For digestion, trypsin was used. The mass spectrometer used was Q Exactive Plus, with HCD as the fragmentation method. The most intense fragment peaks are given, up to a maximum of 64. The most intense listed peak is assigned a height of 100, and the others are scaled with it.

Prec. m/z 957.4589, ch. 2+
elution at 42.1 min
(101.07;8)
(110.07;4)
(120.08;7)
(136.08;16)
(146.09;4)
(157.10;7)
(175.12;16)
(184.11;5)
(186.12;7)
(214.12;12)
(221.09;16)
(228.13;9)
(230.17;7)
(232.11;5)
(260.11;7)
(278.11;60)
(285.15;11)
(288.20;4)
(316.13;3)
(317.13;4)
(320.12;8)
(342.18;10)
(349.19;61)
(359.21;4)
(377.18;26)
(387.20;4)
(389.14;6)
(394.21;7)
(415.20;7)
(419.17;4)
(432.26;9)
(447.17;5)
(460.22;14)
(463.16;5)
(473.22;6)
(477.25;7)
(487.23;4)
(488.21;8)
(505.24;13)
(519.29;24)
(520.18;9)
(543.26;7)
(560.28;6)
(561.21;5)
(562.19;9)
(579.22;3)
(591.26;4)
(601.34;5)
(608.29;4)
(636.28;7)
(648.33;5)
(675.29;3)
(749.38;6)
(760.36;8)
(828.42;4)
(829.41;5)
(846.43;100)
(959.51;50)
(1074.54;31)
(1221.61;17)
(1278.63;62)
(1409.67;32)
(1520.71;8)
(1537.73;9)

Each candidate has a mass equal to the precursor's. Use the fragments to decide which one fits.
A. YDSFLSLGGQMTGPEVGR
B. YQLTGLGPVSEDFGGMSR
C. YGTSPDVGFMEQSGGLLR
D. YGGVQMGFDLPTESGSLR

D, YGGVQMGFDLPTESGSLR. The number of matched b and y ions is 2 for A, 2 for B, 3 for C and 18 for D.

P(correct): 0.99
Explained peaks:
101.07,immonium Q
120.08,immonium F
136.08,immonium Y
157.10,int(GV)
175.12,y1
214.12,int(GGV)
221.09,b2
228.13,int(VQ)
260.11,b3-18
278.11,b3
285.15,int(GVQ)
288.20,y2
317.13,int(QMG)
320.12,int(GFD)
342.18,int(GGVQ)
349.19,a4
377.18,b4
432.26,y4
477.25,a5
487.23,b5-18
488.21,b5-17
505.24,b5
519.29,y5
608.29,a6
636.28,b6
648.33,y6
675.29,b7-18
749.38,y7
760.36,y14-18^2+
828.42,y8-18
829.41,y8-17
846.43,y8
959.51,y9
1074.54,y10
1221.61,y11
1278.63,y12
1409.67,y13
1520.71,y14-17
1537.73,y14